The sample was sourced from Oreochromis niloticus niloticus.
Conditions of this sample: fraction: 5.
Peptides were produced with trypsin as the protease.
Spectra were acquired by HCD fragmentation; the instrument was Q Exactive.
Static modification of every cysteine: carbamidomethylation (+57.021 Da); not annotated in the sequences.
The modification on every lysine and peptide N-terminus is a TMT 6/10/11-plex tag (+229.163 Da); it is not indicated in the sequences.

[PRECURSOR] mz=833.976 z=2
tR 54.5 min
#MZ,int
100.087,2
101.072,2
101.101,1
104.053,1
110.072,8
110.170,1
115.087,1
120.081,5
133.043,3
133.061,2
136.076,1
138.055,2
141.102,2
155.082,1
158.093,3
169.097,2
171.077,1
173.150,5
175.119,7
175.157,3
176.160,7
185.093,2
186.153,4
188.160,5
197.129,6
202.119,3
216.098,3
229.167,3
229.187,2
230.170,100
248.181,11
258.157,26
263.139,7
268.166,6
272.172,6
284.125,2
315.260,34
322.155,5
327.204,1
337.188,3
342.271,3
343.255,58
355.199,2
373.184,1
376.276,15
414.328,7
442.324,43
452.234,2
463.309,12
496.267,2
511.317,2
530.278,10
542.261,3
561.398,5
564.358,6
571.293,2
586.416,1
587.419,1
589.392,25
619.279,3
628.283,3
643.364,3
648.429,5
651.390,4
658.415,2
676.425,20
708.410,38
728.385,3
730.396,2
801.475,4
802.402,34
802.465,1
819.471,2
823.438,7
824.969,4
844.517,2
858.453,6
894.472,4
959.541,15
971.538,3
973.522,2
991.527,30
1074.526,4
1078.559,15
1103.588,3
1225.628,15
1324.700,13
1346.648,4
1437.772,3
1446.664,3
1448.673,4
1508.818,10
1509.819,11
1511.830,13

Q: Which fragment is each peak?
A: immonium F 120.08, PA-CO internal 141.10, PA internal 169.10, SP internal 185.09, tag ion 230.17, PAD internal 284.13, a_1 315.26, b_1 343.26, y_1 376.28, a_2 414.33, b_2 442.32, y_2 463.31, y_8²⁺ 496.27, a_3 561.40, y_3 564.36, b_3 589.39, a_4 648.43, y_4 651.39, b_4-H2O 658.42, b_4 676.43, y_5 708.41, y_6 823.44, precursor-H2O²⁺ 824.97, b_6 844.52, y_7 894.47, b_7 959.54, y_8-H2O 973.52, y_8 991.53, y_9 1078.56, b_9 1103.59, y_10 1225.63, y_11 1324.70

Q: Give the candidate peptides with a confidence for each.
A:
1) IVFSPADGSTSK, firm
Likely interfering peptide: GQDLSQIMEDM[Oxidation]R/2 at m/z 834.40, with y_1 175.12, y_2 322.16, b_3 530.28, b_4 643.36, b_5 730.40, b_6 858.45, b_7 971.54, b_10 1346.65